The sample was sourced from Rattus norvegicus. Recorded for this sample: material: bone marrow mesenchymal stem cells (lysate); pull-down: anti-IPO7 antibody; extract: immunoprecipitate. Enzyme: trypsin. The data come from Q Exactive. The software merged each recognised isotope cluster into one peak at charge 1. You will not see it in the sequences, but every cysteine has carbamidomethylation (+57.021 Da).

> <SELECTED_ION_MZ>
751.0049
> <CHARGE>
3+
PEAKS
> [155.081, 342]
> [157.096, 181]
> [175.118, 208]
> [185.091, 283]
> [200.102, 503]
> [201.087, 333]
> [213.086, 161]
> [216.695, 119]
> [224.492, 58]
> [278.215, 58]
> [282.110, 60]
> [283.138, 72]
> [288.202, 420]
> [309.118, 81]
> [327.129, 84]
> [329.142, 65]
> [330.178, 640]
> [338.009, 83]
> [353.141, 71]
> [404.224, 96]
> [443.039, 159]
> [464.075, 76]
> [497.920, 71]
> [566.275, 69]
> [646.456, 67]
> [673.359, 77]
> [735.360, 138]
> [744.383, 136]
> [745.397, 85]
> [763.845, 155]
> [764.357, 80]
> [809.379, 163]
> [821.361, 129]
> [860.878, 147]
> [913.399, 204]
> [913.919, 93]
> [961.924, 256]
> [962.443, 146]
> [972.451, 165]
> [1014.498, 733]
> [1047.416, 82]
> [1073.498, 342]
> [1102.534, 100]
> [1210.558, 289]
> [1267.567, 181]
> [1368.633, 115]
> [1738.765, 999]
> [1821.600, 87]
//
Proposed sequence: GAAEPSPDGTTGHTYNQYTQR (prob. 99%)
Elemental formula: C94H139N29O36
Precursor error: -0.4 ppm
Share of listed intensity explained: 54%
Bond coverage: 14 of 20
Precursor neutral mass: 2249.993 Da
Stretches of unproven order: G1-A3, G9-T10, N16-Y18, T19-Q20
Fragment ions: 175.118: y1 | 404.224: y3 | 809.379: y6 | 972.451: y7 | 1073.498: y8 | 1210.558: y9 | 1267.567: y10 | 1368.633: y11 | 763.845: y13++ | 821.361: y14++ | 1738.765: y15 | 913.399: y16++ | 961.924: y17++ | 200.102: b3 | 329.142: b4 | 860.878: y15-H2O++ | 157.096: internal-PS-CO | 185.091: internal-PS | 201.087: internal-AE | 213.086: internal-PD